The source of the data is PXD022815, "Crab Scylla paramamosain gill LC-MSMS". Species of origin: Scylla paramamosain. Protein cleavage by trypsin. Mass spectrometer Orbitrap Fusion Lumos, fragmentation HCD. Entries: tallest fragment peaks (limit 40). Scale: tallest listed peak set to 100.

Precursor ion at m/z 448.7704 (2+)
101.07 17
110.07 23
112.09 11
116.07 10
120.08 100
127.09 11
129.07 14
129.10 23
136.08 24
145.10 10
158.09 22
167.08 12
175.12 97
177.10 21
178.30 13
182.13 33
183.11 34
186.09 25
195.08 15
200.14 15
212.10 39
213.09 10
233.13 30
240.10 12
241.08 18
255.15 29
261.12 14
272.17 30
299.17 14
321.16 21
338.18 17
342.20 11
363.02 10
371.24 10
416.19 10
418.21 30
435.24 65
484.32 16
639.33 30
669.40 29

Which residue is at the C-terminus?
R (arginine).

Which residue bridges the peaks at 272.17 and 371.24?
Here the gap is 99.07, a match for valine (V) with its residue mass of 99.07.

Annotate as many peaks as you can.
y_1 +R at 175.12 | y_2 +P at 272.17 | y_3 +V at 371.24 | y_4 +L at 484.32 | y_6 +GQ at 669.40 | y_1-NH3 at 158.09 | y_2-NH3 at 255.15 | a_1 at 101.07 | a_2 at 200.14 | internal GQL at 299.17 | immonium R-NH3 at 112.09

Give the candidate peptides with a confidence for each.
QVGQLVPR
Confidence: 0.99

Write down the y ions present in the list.
y1, y2, y3, y4 and y6.